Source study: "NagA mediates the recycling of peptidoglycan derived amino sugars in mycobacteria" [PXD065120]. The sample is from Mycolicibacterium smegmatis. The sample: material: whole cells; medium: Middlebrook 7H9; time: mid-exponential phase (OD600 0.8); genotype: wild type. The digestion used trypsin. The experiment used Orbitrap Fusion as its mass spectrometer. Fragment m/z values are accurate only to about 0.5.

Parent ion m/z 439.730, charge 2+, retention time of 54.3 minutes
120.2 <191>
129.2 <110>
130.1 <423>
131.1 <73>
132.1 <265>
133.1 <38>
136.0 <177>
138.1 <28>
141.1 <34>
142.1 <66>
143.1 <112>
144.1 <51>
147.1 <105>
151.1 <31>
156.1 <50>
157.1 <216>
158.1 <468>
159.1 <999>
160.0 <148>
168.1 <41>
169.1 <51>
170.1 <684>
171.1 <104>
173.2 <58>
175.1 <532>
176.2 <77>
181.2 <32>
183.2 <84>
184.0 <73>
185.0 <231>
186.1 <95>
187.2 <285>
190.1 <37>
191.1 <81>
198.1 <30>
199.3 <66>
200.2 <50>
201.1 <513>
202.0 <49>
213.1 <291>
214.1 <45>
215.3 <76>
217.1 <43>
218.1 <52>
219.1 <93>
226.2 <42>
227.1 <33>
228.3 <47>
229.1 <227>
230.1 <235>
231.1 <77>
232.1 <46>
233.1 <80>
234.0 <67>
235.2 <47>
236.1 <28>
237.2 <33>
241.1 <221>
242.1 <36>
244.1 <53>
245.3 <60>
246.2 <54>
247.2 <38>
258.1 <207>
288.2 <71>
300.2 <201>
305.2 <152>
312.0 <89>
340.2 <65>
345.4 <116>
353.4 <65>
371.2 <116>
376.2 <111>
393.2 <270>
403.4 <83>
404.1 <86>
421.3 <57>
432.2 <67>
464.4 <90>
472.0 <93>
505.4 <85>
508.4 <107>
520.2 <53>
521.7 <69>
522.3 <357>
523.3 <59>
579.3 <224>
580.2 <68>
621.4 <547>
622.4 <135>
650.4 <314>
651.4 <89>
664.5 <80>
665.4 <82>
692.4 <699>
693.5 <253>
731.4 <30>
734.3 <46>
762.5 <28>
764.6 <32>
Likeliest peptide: WAVEAFR
Certainty: 99%
Modifications: none; Molecular formula: C42H59N11O10; Monoisotopic mass: 877.4446 Da; Matched intensity: 30%; Organism: Mycolicibacterium smegmatis; Order taken from the database: A5-F6
Annotation: 120.2 = immonium F | 158.1 = y1-NH3 | 175.1 = y1 | 230.1 = a2 | 258.1 = b2 | 305.2 = y2-NH3 | 376.2 = y3-NH3 | 393.2 = y3 | 522.3 = y4 | 523.3 = y4 M+1 | 621.4 = y5 | 622.4 = y5 M+1 | 692.4 = y6 | 693.5 = y6 M+1